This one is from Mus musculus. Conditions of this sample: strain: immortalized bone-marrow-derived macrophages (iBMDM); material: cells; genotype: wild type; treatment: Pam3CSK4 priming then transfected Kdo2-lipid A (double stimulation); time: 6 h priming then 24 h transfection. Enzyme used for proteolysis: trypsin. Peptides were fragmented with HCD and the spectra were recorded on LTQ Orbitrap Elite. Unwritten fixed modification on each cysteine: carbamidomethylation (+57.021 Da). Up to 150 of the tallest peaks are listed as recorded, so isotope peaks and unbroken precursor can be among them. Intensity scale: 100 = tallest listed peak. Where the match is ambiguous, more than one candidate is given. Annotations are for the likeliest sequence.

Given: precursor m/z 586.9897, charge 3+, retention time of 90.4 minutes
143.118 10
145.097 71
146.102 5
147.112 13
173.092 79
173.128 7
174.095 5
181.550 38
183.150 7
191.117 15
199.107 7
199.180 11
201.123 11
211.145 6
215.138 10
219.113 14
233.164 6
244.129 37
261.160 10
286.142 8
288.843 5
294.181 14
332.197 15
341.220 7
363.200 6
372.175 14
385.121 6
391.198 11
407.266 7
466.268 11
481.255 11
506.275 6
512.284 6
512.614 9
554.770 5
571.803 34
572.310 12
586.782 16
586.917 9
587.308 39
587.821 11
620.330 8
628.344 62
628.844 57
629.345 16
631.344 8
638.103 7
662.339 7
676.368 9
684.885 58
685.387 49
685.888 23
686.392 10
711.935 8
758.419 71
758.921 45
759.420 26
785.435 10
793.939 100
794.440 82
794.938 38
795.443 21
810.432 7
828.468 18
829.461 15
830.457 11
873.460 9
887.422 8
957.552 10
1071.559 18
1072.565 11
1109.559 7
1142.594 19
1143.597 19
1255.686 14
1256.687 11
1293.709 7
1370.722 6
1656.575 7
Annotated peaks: {"145.10": "a2", "146.10": "a2 13C", "147.11": "y1", "173.09": "b2", "174.10": "b2 13C", "191.12": "int(AF-CO)", "219.11": "int(AF)", "233.16": "int(FI-CO)", "244.13": "b3", "261.16": "int(FI)", "294.18": "y2", "332.20": "int(AFI)", "363.20": "a4", "391.20": "b4", "407.27": "y3", "571.80": "y10²⁺", "572.31": "y10²⁺ 13C", "628.34": "y11²⁺", "628.84": "y11²⁺ 13C", "629.35": "y11²⁺ 13C2", "676.37": "y12-NH3²⁺", "684.89": "y12²⁺", "685.39": "y12²⁺ 13C", "685.89": "y12²⁺ 13C2", "686.39": "y12²⁺ 13C3", "758.42": "y13²⁺", "758.92": "y13²⁺ 13C", "759.42": "y13²⁺ 13C2", "793.94": "y14²⁺", "794.44": "y14²⁺ 13C", "794.94": "y14²⁺ 13C2", "795.44": "y14²⁺ 13C3", "828.47": "y7", "829.46": "y15²⁺", "1071.56": "y9", "1072.57": "y9 13C", "1142.59": "y10", "1143.60": "y10 13C", "1255.69": "y11", "1256.69": "y11 13C"}
Proposed sequence: TAAFILANEHNVALFK
Conf.: 99%
Competing matches: nothing close
PTMs: none
Molecular formula: C82H127N21O22
Precursor error: +0.5 ppm
Species: Mus musculus
Measured neutral mass: 1757.947 Da
Specificity: one end was not made by the enzyme
Stretches of unproven order: N8-E9, H10-A13